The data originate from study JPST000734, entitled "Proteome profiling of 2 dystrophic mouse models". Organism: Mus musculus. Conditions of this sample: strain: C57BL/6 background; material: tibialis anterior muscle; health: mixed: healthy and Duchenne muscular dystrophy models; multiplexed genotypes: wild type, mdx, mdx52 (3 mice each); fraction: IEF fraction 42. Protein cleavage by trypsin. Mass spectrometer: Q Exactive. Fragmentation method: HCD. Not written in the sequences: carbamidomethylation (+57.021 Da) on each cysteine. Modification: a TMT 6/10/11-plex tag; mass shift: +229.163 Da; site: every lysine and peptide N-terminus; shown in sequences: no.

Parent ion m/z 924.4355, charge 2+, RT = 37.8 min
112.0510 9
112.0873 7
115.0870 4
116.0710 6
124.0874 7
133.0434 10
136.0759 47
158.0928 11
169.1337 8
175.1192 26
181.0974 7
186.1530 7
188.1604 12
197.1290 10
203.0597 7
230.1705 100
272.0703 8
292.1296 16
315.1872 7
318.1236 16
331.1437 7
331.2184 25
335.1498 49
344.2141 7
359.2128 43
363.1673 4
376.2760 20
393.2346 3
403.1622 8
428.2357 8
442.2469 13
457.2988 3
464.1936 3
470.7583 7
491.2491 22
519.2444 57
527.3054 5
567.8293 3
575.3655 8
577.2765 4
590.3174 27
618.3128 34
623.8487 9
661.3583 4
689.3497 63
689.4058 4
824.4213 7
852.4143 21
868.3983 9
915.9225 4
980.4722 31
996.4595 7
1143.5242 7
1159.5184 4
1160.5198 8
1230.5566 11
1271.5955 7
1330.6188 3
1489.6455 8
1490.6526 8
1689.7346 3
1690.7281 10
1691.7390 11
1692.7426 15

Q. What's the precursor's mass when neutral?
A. From (m/z − 1.00728) × 2 we get 1846.856 Da.

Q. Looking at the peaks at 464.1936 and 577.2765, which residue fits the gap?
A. That is a gap of 113.0829, so it matches leucine or isoleucine (L/I) (residue mass 113.0841).

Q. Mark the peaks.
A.
175.12 y1 +R
335.15 y2 +C
464.19 y3 +E
577.28 y4 +L
868.40 y6 +YQ
996.46 y7 +Q
1159.52 y8 +Y
1230.56 y9 +A
1489.65 y11 +CV
359.21 b1 +E
519.24 b2 +C
618.31 b3 +V
689.35 b4 +A
852.41 b5 +Y
980.47 b6 +Q
1271.60 b8 +YQ
158.09 y1-17
318.12 y2-17
331.22 a1
491.25 a2
590.32 a3
661.36 a4
824.42 a5
915.92 precursor-17^2+
292.13 internal YQ
331.14 internal CVA
363.17 internal AYQ
403.16 internal LEC
112.09 imm R-17
133.04 imm C(cam)
136.08 imm Y
230.17 intact tag
1490.65 y11 M+1

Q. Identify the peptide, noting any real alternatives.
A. ECVAYQYQLECR
Reliability: secure, 99%
Runners-up: nothing close

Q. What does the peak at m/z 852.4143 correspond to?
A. m/z 852.4143 is assigned as b5, that is, the first 5 residues (ECVAY), charge 1+.